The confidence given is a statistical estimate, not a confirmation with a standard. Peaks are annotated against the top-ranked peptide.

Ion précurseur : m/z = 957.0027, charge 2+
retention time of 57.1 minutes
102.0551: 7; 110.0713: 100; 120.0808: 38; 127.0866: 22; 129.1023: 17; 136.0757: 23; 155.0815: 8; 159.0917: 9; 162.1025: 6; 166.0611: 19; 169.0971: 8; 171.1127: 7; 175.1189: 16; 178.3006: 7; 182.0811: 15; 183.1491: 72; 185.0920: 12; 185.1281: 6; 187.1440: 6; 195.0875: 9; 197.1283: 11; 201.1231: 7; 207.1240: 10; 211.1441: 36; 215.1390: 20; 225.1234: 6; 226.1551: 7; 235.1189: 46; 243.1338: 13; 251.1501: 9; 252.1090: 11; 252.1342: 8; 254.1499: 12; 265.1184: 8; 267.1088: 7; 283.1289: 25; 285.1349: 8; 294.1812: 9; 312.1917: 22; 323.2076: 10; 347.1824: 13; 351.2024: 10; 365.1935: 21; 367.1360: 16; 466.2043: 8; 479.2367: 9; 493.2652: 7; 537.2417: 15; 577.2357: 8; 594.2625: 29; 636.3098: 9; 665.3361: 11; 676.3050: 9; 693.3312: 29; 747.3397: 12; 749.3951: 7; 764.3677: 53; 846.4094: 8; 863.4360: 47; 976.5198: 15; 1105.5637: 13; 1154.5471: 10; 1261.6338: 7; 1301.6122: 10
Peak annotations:
110.0713	imm. H
183.1491	internal PI-CO
764.3677	b7
863.4360	b8
211.1441	internal PI
693.3312	b6
594.2625	b5
283.1289	y2
136.0757	imm. Y
312.1917	internal TPI
365.1935	b3
215.1390	internal LT
367.1360	internal HND
976.5198	b9
182.0811	y1
243.1338	internal LE
1105.5637	b10
347.1824	b3-H2O
747.3397	b7-NH3
252.1090	internal HN
665.3361	a6
197.1283	internal LT-H2O
676.3050	b6-NH3
294.1812	internal TPI-H2O
251.1501	internal LH
479.2367	b4
466.2043	internal HNDV
846.4094	b8-NH3
577.2357	b5-NH3
265.1184	y2-H2O
171.1127	internal VA
102.0551	imm. E
493.2652	y4
225.1234	internal LE-H2O
187.1440	internal LT-CO
Assignment: NLHNDVAVLELTTPITY
ID confidence: high
Other possibilities: none in contention
PTMs: none | Molecular formula: C86H137N21O28 | Mass error: -1.7 ppm | Intensity explained: 67% | Bond coverage: 11 of 16 | Source protein: Peptidase S1 domain-containing protein (O3P69_016457, A0AAW0TGC7) | Position in protein: 591-607 | Taxon: Scylla paramamosain | Observed mass: 1911.991 Da | Cleavage: one end was not made by the enzyme | Order not fixed by the main ion series: N1-H3, L11-T13, P14-I15

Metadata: Sampled organism(s): Scylla paramamosain. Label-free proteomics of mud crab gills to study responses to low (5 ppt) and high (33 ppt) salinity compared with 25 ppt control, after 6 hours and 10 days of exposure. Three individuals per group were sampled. The enzyme used for digestion was trypsin. The fragmentation method was HCD, and the measurements were made on Orbitrap Fusion Lumos.